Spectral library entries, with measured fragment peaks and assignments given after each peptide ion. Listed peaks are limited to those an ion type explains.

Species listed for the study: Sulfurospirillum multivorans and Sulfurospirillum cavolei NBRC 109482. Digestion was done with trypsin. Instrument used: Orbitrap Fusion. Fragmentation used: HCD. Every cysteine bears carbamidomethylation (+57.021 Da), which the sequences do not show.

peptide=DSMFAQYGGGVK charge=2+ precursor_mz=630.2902
(120.081, 127) (imm F)
(129.102, 42) (y1-H2O)
(130.086, 29) (y1-NH3)
(136.076, 14) (imm Y)
(147.113, 61) (y1)
(175.071, 113) (a2)
(185.056, 28) (b2-H2O)
(191.085, 24) (internal-SM-CO)
(191.118, 37) (internal-FA-CO)
(200.103, 25) (internal-AQ)
(203.066, 169) (b2)
(219.080, 23) (internal-SM)
(219.113, 41) (internal-FA)
(246.181, 17) (y2)
(251.121, 156) (internal-MF-CO)
(271.140, 20) (internal-GGGV)
(279.116, 67) (internal-MF)
(303.203, 44) (y3)
(306.112, 53) (a3)
(316.096, 409) (b3-H2O)
(334.107, 201) (b3)
(335.135, 17) (internal-YGGG)
(347.171, 37) (internal-FAQ)
(350.153, 23) (internal-MFA)
(360.224, 83) (y4)
(363.166, 10) (internal-AQY)
(366.148, 14) (internal-SMF)
(417.246, 254) (y5)
(453.180, 24) (a4)
(463.165, 15) (b4-H2O)
(463.740, 21) (y9++)
(481.176, 45) (b4)
(534.203, 14) (b5-H2O)
(552.213, 29) (b5)
(580.310, 417) (y6)
(691.341, 175) (y7-NH3)
(708.368, 310) (y7)
(762.381, 29) (y8-NH3)
(779.406, 999) (y8)
(909.447, 34) (y9-NH3)
(926.474, 719) (y9)
(1057.515, 97) (y10)
Reliability: secure

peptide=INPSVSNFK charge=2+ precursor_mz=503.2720
(129.103, 61) (y1-H2O)
(130.087, 26) (y1-NH3)
(147.113, 62) (y1)
(157.097, 62) (internal-PS-CO)
(167.082, 29) (internal-PS-H2O)
(185.092, 80) (internal-PS)
(187.108, 14) (internal-SV)
(200.140, 124) (a2)
(202.083, 24) (internal-SN)
(211.108, 212) (b2-NH3)
(212.103, 16) (internal-NP)
(228.135, 329) (b2)
(266.150, 42) (internal-PSV-H2O)
(284.161, 29) (internal-PSV)
(294.182, 67) (y2)
(349.151, 16) (internal-SNF)
(371.193, 22) (internal-PSVS)
(380.704, 16) (y7-H2O++)
(389.709, 644) (y7++)
(391.198, 24) (y3-NH3)
(408.225, 75) (y3)
(437.725, 19) (y8-H2O++)
(446.731, 17) (y8++)
(477.246, 12) (y4-H2O)
(478.231, 36) (y4-NH3)
(485.237, 51) (internal-PSVSN)
(495.258, 256) (y4)
(594.326, 194) (y5)
(632.306, 59) (internal-PSVSNF)
(663.348, 28) (y6-H2O)
(681.359, 380) (y6)
(760.401, 59) (y7-H2O)
(761.382, 41) (y7-NH3)
(778.411, 999) (y7)
(892.455, 58) (y8)
Reliability: secure